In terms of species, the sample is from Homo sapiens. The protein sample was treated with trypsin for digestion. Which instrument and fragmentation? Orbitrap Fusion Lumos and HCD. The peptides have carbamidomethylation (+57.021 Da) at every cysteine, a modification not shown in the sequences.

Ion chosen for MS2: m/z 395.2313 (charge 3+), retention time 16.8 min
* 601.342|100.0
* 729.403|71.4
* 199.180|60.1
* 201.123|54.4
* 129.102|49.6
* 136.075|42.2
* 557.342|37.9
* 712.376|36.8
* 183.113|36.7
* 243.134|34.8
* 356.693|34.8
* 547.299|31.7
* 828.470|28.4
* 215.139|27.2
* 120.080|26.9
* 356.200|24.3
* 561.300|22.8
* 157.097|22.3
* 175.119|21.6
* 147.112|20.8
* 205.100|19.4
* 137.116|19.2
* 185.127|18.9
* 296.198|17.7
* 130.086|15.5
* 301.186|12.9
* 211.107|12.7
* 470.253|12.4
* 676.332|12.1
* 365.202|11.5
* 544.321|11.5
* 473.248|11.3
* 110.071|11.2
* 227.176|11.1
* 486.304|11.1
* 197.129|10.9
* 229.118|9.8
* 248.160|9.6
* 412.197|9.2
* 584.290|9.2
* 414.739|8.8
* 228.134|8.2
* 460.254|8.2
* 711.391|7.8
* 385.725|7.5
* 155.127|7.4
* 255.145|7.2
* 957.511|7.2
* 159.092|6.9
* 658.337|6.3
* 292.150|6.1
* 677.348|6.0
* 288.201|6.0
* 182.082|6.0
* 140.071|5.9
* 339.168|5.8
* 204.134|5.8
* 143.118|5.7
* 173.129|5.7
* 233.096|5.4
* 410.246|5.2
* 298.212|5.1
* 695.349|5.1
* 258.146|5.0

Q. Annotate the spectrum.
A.
y1	147.112
y2	204.134
y3	301.186
y5	544.321
y6	601.342
y7	729.403
y7 2+	365.202
y8	828.470
y8 2+	414.739
y9	957.511
b2	227.176
y1-H2O	129.102
y1-NH3	130.086
y7-H2O	711.391
y7-NH3	712.376
y7-H2O 2+	356.200
y7-NH3 2+	356.693
y9-H2O 2+	470.253
a2	199.180
int(EV-CO)	201.123
int(EV-H2O)	211.107
int(LE-CO)	215.139
int(VQ)	228.134
int(EV)	229.118
int(LE)	243.134

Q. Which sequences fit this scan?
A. LLEVQGSRPGK, 0.99

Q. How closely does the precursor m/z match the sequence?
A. A theoretical m/z of 395.2313 puts the error at 0.0 ppm.